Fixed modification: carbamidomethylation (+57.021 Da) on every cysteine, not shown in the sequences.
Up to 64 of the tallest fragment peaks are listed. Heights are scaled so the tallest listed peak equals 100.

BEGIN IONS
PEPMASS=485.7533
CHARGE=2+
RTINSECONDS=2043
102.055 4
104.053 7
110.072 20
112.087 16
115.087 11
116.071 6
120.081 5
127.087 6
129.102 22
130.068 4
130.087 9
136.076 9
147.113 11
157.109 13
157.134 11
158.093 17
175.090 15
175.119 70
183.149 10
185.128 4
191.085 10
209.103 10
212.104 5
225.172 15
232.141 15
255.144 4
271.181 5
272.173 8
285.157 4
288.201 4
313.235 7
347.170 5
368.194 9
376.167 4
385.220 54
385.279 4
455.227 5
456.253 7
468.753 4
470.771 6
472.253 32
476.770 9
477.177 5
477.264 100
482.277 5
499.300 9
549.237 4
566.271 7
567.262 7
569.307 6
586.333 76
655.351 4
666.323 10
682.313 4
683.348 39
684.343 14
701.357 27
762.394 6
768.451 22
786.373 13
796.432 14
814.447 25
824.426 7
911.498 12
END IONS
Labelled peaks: 102.055 (immonium E); 112.087 (immonium R-NH3); 157.109 (y1-H2O); 157.134 (a2); 158.093 (y1-NH3); 175.119 (y1); 185.128 (b2); 255.144 (y2-NH3); 272.173 (y2); 455.227 (y4-NH3); 472.253 (y4); 786.373 (y8)
What it could be:
  AIGADAAEPR: 90%
Calculated monoisotopic mass: 969.4880 Da; Error: +4.2 ppm; Explained intensity: 22%; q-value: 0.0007; Protein match: ATP-binding cassette sub-family F member 1 (101746856, A0A8R2ANH0); Organism: Bombyx mori; Stretches of unproven order: A1-I2, G3-A6, A7-E8
Further peaks fit a co-eluting peptide: RIDSPNLR [z=2] - 288.201 (y2); 385.220 (b3); 499.300 (y4); 569.307 (b5); 586.333 (y5); 683.348 (b6); 701.357 (y6); 796.432 (b7); 814.447 (y7)

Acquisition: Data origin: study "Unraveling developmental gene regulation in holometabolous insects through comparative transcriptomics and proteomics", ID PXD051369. Species sampled: Bombyx mori. Peptides were generated by digestion with trypsin. Fragmentation was carried out by HCD, with Orbitrap Exploris 480 as the instrument.